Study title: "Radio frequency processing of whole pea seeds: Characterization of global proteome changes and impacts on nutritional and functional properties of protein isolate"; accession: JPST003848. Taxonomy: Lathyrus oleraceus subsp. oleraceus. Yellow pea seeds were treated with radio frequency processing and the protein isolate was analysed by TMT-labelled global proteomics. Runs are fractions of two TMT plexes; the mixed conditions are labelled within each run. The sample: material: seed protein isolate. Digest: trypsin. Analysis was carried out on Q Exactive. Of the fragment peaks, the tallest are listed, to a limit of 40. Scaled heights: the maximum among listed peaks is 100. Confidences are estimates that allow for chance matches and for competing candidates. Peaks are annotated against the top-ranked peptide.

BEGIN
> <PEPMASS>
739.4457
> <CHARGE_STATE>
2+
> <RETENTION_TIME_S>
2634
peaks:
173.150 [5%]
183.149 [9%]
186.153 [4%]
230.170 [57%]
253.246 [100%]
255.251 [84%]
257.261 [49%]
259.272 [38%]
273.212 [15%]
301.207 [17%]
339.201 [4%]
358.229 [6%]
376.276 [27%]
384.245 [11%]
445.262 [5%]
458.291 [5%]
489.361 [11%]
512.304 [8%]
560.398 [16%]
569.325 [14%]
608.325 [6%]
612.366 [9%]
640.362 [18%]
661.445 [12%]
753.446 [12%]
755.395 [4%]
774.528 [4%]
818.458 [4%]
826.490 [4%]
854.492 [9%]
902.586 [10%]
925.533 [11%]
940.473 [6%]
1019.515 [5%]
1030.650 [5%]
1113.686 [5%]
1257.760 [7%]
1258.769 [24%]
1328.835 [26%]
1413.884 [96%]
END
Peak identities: 376.276 (y1+) | 489.361 (y2+) | 560.398 (y3+) | 661.445 (y4+) | 774.528 (y5+) | 902.586 (y7+) | 1030.650 (y8+) | 301.207 (b1+) | 1113.686 (y9-CH4SO+) | 384.245 (b2-CH4SO+) | 512.304 (b3-CH4SO+) | 569.325 (b4-CH4SO+) | 640.362 (b5-CH4SO+) | 753.446 (b6-CH4SO+) | 854.492 (b7-CH4SO+) | 925.533 (b8-CH4SO+) | 273.212 (a1+) | 230.170 (tag ion)
ID: [+229.1629]-AM[+15.9949]QGALTAIK[+229.1629]
Certainty: 0.99
Modifications: a TMT 6/10/11-plex tag on the N-terminus, oxidation on M2 and a TMT 6/10/11-plex tag on K10 | Elemental formula: C59[13C]8H118N14[15N]2O18S | Mass error: +1.9 ppm | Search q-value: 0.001 | Observed mass: 1476.877 Da | Order taken from the database: G4-A5